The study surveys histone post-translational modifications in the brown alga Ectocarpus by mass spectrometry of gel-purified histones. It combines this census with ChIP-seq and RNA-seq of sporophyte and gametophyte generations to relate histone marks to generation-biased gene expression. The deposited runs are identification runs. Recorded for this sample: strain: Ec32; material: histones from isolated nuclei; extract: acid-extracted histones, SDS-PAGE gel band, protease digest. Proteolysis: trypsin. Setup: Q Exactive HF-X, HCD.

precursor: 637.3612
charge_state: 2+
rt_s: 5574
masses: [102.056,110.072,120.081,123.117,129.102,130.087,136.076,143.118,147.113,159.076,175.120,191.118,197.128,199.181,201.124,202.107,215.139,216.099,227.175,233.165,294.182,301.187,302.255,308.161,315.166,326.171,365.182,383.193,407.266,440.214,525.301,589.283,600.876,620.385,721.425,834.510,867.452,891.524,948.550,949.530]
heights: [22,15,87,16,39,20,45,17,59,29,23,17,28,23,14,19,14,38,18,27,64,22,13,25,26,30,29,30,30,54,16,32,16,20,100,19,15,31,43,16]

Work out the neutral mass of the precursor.
The expression (m/z − 1.00728) × 2 evaluates to 1272.708 Da.

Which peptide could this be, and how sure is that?
[-17.0265]-QITGGITNVIFK [high]

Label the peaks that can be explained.
721.425,y6
120.081,F immonium
294.182,y2
147.113,y1
440.214,b5
948.550,y9
129.102,y1-H2O
216.099,internal TN
891.524,y8
407.266,y3
326.171,b3
383.193,b4
159.076,internal TG
365.182,b4-H2O
197.128,a2
315.166,internal TNV
308.161,b3-H2O
130.087,y1-NH3
620.385,y5
834.510,y7
525.301,y10²⁺
867.452,b9
215.139,internal IT